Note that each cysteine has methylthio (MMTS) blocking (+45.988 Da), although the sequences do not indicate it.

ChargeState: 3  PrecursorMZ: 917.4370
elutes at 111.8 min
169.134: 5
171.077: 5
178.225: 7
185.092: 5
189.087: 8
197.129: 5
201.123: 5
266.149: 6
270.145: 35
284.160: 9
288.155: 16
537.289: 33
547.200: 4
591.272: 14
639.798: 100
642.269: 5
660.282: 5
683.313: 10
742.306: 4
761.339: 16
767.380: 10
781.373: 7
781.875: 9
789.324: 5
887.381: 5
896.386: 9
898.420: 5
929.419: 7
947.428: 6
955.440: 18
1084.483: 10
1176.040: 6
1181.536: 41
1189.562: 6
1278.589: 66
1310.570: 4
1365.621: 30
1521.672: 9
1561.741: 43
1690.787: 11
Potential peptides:
1. TSVLGSSEDAIEPVSPPEGMTEPGHAR, 0.99
Mods: none | Precursor mass error: +1.0 ppm | Bond coverage: 13 of 26 | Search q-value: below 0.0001 | Protein: Nuclear receptor corepressor 2 (Ncor2, Q9WU42) | Residues: 2167-2193 | Observed mass: 2749.289 Da | Order not fixed by the main ion series: T1-S2, L4-A10, P13-V14, T21-E22, P23-R27
Peaks accounted for:
169.134 → int. PV-CO
171.077 → b(2)-H2O
185.092 → int. SP
189.087 → b(2)
197.129 → int. PV
266.149 → int. PVS-H2O
270.145 → b(3)-H2O
284.160 → int. PVS
288.155 → b(3)
537.289 → y(5)
591.272 → y(11)^2
639.798 → y(12)^2
683.313 → y(13)^2
767.380 → y(7)
781.373 → y(15)^2
781.875 → y(15)^2 13C
898.420 → y(8)
929.419 → b(10)-H2O
947.428 → b(10)
955.440 → y(9)
1084.483 → y(10)
1181.536 → y(11)
1189.562 → b(12)
1278.589 → y(12)
1365.621 → y(13)
1561.741 → y(15)
1690.787 → y(16)

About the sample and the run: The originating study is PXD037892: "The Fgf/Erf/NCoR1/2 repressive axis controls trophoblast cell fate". The analysed material came from Mus musculus. The study asks how Fgf/Erk signalling inhibition in mouse trophoblast stem cells turns the repressor Erf into a partner of the NCoR1/2 co-repressor complex to drive differentiation. Flag-tagged Erf or Tbl1x was pulled down from nuclear extracts of PD0325901-treated cells and interactors were identified by mass spectrometry. These two runs are Tbl1x-3xFlag pull-downs after PD treatment. Recorded for this sample: strain: TSGFP trophoblast stem cell line; material: trophoblast stem cells; genotype: Tbl1x-3xFlag overexpression; treatment: PD0325901; dose: 3 µM; extract: anti-FLAG co-immunoprecipitation of nuclear extract, on-bead digest; method: Orbitrap Fusion Lumos. Enzyme used for proteolysis: trypsin. The peptide ions were fragmented by HCD.